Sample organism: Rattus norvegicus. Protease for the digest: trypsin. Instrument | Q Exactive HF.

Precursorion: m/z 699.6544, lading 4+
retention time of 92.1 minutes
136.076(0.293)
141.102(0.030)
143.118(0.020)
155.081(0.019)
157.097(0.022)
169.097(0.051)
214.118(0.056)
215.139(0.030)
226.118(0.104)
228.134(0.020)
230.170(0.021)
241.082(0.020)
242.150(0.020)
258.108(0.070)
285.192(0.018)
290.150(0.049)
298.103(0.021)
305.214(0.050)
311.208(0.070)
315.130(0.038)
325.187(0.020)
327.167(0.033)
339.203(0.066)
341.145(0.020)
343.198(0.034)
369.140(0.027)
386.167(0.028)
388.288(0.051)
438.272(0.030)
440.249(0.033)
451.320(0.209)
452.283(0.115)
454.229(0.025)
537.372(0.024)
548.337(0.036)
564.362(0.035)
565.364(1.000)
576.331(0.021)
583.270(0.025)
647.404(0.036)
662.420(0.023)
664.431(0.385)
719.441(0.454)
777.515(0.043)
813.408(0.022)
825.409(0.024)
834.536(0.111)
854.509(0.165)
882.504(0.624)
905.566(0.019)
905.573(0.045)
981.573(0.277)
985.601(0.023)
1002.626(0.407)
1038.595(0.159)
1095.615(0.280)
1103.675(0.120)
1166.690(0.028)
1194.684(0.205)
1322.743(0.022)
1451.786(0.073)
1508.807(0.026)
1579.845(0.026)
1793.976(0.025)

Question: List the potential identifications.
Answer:
  [+304.2071]-FLPGYVGGVQEGAITPAGIVNK[+304.2071] (secure, 99%)

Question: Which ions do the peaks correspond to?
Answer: 136.076 Y immonium | 141.102 int PA-CO | 155.081 int PG | 157.097 int VG | 169.097 int PA | 214.118 int VN | 215.139 int IT | 226.118 int PAG | 228.134 int VQ | 242.150 int GAI | 258.108 int QE | 305.214 cleaved tag | 315.130 int QEG | 327.167 int TPAG | 339.203 int PAGI | 343.198 int GAIT | 386.167 int QEGA | 438.272 int PAGIV | 451.320 y1 | 452.283 b1 | 537.372 a2 | 548.337 y2-NH3 | 565.364 b2 | 647.404 y3-NH3 | 662.420 b3 | 664.431 y3 | 719.441 b4 | 777.515 y4 | 834.536 y5 | 854.509 a5 | 882.504 b5 | 905.573 y6 | 981.573 b6 | 985.601 y7-NH3 | 1002.626 y7 | 1038.595 b7 | 1095.615 b8 | 1103.675 y8 | 1166.690 a9 | 1194.684 b9 | 1322.743 b10 | 1451.786 b11 | 1508.807 b12 | 1579.845 b13 | 1793.976 b15

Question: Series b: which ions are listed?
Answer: b1, b2, b3, b4, b5, b6, b7, b8, b9, b10, b11, b12, b13 and b15.

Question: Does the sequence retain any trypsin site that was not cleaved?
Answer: None were missed.